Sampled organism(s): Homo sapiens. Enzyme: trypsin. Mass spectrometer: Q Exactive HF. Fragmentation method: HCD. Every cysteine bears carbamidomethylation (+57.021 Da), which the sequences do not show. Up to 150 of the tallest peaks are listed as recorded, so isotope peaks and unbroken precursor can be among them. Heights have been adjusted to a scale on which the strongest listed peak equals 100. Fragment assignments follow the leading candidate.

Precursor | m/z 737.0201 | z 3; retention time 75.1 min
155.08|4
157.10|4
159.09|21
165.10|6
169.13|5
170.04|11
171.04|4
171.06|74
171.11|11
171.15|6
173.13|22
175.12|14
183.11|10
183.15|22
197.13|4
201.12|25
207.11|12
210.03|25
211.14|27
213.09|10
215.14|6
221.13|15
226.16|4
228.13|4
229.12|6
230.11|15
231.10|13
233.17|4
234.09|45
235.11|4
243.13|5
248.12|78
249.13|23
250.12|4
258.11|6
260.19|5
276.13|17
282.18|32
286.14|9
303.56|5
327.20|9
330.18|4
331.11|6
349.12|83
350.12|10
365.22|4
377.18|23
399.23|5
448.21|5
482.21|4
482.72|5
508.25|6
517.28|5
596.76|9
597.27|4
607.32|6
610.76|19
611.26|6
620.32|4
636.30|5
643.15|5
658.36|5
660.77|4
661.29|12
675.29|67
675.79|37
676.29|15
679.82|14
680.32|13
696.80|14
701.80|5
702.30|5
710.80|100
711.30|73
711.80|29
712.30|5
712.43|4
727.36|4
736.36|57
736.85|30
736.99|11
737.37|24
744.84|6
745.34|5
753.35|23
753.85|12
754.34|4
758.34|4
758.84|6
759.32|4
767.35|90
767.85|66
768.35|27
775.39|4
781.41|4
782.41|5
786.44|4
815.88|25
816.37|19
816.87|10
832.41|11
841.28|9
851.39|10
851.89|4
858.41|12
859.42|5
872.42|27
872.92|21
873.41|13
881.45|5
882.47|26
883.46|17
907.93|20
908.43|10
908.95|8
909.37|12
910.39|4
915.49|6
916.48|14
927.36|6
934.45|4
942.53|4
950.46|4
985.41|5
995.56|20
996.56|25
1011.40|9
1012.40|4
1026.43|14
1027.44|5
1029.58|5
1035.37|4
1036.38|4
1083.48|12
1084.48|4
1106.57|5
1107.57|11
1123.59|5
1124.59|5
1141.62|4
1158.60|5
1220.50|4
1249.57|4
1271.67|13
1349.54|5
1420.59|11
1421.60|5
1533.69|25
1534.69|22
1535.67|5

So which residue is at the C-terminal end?
Glutamine, written Q.

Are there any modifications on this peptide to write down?
No, none.

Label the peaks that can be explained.
y2: 248.12
b6: 636.30
b8: 927.36
b9: 1026.43
b10: 1083.48
b11: 1220.50
b11 2+: 610.76
b12: 1349.54
b12 2+: 675.29
b13: 1420.59
b13 2+: 710.80
b14: 1533.69
b14 2+: 767.35
b15 2+: 815.88
b16 2+: 872.42
b17 2+: 907.93
y2-H2O: 230.11
y2-NH3: 231.10
y3-H2O: 377.18
y4-H2O: 448.21
y6-H2O: 658.36
b8-H2O: 909.37
b13-H2O 2+: 701.80
b13-NH3 2+: 702.30
b14-H2O 2+: 758.34
b14-NH3 2+: 758.84
internal-ALP: 282.18
y2 isotope: 249.13
b11 2+ isotope: 611.26
b12 2+ isotope: 675.79
b12 2+ 2nd isotope: 676.29
b13 2+ isotope: 711.30
b13 2+ 2nd isotope: 711.80
b13 2+ 3rd isotope: 712.30
b14 2+ isotope: 767.85
b14 2+ 2nd isotope: 768.35
b15 2+ isotope: 816.37
b16 2+ isotope: 872.92
b9 isotope: 1027.44
b10 isotope: 1084.48
b13 isotope: 1421.60
b14 isotope: 1534.69

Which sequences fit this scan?
#1 KGDTFSCMVGHEALPLAFTQ: 99%

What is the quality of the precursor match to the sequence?
The theoretical m/z is 737.0187, which gives an error of +1.9 ppm.

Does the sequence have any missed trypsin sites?
1; cleavage was missed after K1.

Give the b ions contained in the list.
b6, b8, b9, b10, b11, b12, b13, b14, b15, b16 and b17.